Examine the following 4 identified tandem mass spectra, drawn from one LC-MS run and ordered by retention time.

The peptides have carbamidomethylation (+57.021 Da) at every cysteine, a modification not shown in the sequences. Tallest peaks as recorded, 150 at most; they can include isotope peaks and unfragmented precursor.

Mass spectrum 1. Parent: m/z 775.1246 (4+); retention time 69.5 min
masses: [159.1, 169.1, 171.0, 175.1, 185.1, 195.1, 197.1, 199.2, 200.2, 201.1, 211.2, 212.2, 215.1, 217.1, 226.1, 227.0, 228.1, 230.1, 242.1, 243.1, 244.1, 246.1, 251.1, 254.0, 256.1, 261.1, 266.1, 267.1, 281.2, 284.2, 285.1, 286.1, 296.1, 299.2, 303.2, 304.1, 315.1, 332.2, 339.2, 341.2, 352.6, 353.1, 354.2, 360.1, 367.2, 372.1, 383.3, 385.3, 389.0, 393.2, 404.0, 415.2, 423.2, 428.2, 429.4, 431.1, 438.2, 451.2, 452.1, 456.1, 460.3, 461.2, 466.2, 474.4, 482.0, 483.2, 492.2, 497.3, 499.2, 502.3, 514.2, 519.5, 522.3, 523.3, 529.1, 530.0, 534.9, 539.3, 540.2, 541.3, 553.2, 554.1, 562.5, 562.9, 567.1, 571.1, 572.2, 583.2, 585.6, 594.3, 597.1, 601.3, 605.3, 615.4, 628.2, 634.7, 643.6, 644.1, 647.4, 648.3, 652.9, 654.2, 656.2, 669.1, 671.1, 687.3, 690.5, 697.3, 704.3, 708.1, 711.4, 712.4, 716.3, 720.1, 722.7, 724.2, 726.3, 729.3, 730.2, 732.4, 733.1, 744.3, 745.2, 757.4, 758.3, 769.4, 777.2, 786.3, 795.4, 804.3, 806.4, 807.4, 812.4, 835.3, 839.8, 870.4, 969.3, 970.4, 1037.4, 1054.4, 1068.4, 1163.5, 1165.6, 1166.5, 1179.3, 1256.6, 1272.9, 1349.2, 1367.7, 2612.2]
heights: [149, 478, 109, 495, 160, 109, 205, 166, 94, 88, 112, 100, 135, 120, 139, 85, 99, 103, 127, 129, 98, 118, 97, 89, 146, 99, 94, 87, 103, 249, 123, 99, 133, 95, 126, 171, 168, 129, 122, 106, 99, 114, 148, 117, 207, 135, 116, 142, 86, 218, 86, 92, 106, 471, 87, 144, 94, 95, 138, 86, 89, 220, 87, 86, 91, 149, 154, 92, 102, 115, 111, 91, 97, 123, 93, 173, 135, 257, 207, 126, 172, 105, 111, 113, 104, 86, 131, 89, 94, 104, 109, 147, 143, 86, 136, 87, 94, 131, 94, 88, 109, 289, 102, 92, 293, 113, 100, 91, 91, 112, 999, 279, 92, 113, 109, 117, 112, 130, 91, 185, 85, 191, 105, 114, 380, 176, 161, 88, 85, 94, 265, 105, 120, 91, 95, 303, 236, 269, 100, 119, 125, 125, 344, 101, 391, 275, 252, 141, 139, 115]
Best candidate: RVGDKDTGPNTGGMGAYSPAPVVTDDVHQR, 0.99
Modifications: none
Mass error: +0.3 ppm
Backbone bonds with an ion: 15 of 29
Protein match: Phosphoribosylamine--glycine ligase (purD, Q8X612)
Residues the ladder does not order: R1-V2, G3-D4, K5-T7, P9-A16, S18-A20, V27-H28
Peak assignments: y1 175.1, b4 428.2, b16^2+ 758.3, y10 1165.6, y7 870.4, y5 654.2, y4 539.3, y8 969.3, y6 769.4, b2 256.1, y6^2+ 385.3, b13^2+ or y18-H2O^3+ 628.2, y9^2+ 534.9, b3-NH3 296.1, y2 303.2, y9 1068.4, y23^2+ 1163.5, y3-NH3 423.2, y10 iso1 1166.5, a2 228.1, b17^2+ 839.8, b8^2+ 415.2, b4 iso1 429.4

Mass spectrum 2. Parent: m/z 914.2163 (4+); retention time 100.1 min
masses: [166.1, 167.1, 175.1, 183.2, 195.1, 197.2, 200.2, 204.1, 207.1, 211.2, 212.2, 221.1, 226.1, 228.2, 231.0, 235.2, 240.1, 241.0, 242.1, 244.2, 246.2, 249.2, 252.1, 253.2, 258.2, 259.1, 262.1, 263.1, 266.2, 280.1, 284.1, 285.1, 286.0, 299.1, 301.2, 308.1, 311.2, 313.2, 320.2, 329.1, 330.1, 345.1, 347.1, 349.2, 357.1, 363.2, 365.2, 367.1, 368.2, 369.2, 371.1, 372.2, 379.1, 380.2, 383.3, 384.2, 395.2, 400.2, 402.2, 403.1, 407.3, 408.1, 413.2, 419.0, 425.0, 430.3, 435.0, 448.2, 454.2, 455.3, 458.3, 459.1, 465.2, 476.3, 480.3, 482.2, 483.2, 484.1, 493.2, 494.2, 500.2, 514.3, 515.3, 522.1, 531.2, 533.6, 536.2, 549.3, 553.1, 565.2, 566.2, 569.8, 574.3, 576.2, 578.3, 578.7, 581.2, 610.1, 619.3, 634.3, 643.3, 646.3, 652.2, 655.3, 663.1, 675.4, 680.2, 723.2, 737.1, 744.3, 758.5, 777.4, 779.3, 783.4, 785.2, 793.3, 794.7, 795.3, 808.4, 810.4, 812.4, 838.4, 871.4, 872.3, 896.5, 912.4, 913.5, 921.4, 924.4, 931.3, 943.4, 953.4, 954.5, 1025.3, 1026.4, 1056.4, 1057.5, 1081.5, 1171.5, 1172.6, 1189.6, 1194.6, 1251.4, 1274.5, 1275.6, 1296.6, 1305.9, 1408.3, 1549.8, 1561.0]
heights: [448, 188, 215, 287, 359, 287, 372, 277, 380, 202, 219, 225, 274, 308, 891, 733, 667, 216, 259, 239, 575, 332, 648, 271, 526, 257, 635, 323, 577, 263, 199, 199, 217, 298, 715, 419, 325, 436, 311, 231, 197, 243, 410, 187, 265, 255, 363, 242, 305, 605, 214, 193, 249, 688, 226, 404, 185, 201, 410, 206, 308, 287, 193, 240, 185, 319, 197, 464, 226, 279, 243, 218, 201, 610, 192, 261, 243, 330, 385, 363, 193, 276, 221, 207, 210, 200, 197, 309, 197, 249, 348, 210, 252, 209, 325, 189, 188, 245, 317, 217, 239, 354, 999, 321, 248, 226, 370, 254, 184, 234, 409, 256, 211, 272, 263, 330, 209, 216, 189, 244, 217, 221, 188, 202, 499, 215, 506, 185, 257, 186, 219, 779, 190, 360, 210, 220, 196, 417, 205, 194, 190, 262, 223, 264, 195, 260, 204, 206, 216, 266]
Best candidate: KHNLPHNSLNFVFHGGSGSTAQEIKDSVSYGVVK, 0.99
Modifications: none
Mass error: -0.7 ppm
Backbone bonds with an ion: 14 of 33
Protein match: Fructose-bisphosphate aldolase class 2 (fbaA, P0AB72)
Residues the ladder does not order: K1-H2, P5-N10, F11-G16, S17-E23, S27-V28, V33-K34
Peak assignments: y6 652.2, y9 953.4, b3 380.2, b2 266.2, y2 246.2, y10 1081.5, y4 402.2, b4 493.2, b10^2+ 578.3, y18^3+ 619.3, y11 1194.6, y5 565.2, y3 345.1, y8 838.4, y6-H2O 634.3, y9 iso1 954.5

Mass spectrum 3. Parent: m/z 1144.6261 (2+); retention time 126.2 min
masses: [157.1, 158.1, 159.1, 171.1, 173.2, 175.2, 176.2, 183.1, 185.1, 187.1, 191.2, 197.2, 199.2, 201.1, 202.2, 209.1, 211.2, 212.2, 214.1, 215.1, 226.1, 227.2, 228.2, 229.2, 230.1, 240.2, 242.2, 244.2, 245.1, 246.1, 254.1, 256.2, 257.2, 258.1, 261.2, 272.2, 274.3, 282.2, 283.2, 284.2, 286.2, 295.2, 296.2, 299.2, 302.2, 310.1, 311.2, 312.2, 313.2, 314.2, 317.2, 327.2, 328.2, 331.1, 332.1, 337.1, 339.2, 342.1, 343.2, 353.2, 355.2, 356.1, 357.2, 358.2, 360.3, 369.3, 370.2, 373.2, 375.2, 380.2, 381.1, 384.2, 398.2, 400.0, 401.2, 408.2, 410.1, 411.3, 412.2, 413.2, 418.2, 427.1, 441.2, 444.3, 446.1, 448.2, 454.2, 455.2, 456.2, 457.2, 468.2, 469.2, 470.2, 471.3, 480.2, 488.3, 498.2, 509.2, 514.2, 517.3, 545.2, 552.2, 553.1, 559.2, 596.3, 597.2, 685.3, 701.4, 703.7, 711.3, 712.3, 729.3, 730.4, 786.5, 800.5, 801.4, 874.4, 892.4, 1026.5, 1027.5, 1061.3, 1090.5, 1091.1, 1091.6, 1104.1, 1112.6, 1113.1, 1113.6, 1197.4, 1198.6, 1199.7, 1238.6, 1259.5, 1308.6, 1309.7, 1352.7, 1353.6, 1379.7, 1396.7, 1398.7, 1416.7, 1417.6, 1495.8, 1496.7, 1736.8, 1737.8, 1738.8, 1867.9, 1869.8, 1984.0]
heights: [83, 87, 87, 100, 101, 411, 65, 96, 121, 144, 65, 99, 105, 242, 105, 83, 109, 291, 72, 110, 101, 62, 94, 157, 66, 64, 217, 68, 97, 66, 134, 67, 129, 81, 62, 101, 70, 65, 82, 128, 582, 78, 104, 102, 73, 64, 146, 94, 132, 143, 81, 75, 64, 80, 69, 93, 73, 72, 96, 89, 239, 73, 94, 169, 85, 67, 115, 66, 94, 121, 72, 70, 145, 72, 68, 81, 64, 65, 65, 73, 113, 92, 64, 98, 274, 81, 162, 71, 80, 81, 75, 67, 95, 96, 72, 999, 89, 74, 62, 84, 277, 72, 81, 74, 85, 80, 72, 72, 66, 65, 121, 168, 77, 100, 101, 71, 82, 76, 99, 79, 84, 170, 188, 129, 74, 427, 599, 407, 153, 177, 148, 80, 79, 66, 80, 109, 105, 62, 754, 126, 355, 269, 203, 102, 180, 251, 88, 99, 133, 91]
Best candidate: LTGM(ox)AFRVPTPNVSVVDLTVR, 0.90
Modifications: oxidation on M4
Mass error: +0.8 ppm
Backbone bonds with an ion: 9 of 20
Protein match: Glyceraldehyde-3-phosphate dehydrogenase A (gapA, P0A9B4)
Residues the ladder does not order: L1-T2, M4-R7, P9-T10, P11-D17
Peak assignments: y4 488.3, y13 1396.7, y1 175.2, y14 1495.8, y11 1198.6, b10 1090.5, y3-NH3 358.2, y11 iso1 1199.7, a2 187.1, b3-H2O 254.1, y2-NH3 257.2, b2 215.1, y14 iso1 1496.7, b3 272.2, b2-H2O 197.2, y3-H2O 357.2, y3 375.2, y1-NH3 158.1, y1-H2O 157.1, b8-H2O 874.4, b8 892.4, y6-NH3 685.3, y2 274.3, a3 244.2, y2-H2O 256.2, y13-NH3 1379.7

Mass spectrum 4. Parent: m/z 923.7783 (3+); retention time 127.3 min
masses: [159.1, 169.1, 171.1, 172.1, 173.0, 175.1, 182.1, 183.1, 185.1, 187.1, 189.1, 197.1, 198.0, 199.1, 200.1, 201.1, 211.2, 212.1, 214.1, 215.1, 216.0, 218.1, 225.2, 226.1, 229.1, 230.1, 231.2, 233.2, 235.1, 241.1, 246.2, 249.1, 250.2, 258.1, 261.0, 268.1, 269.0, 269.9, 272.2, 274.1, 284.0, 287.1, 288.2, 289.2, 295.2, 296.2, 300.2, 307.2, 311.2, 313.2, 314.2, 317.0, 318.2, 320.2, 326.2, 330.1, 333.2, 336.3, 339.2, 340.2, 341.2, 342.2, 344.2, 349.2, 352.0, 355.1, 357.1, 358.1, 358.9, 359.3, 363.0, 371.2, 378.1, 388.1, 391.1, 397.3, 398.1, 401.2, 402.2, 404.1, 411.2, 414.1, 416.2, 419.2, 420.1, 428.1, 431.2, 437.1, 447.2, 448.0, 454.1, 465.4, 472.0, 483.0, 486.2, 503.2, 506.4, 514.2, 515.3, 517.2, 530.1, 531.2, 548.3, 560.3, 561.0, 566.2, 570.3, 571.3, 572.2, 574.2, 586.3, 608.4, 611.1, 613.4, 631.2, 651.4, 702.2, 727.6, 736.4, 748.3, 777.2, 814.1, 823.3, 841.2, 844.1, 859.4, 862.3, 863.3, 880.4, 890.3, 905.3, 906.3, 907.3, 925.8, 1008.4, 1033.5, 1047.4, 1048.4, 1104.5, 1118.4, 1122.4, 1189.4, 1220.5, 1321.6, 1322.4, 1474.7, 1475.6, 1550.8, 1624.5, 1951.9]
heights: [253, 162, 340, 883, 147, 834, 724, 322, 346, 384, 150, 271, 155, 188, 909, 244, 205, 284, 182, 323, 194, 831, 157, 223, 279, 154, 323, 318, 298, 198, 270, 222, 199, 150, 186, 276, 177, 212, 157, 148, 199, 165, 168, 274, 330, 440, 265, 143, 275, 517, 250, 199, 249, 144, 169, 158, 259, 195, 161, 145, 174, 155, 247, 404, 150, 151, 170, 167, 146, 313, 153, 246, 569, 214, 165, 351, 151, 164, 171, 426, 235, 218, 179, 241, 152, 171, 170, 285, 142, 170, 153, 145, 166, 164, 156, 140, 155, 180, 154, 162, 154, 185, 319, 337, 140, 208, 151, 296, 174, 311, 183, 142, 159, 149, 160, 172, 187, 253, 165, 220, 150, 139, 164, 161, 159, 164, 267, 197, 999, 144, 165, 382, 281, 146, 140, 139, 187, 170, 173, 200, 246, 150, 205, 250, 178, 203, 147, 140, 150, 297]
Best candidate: QAITSAGTGCMAALDAERYLDGLADAK, 0.90
Modifications: only the fixed ones
Mass error: +0.8 ppm
Backbone bonds with an ion: 9 of 26
Protein match: Thioredoxin reductase (trxB, P0A9P5)
Residues the ladder does not order: Q1-A2, S5-A13, L14-D21, A26-K27
Peak assignments: b2 200.1, a2 172.1, y2 218.1, b2-H2O 182.1, b3 313.2, y4 404.1, b3-H2O 295.2, y6 574.2, y3 333.2, y12 or y26^2+ 1321.6, b4 414.1, b13 1220.5, y5 517.2

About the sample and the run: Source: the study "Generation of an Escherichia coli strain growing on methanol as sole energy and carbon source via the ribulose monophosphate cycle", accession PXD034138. In terms of species, the sample is from Escherichia coli. Experimental condition: material: cells. The protease here was trypsin. Mass spectrometer used: Orbitrap Fusion Lumos. Fragment m/z values are accurate only to about 0.5.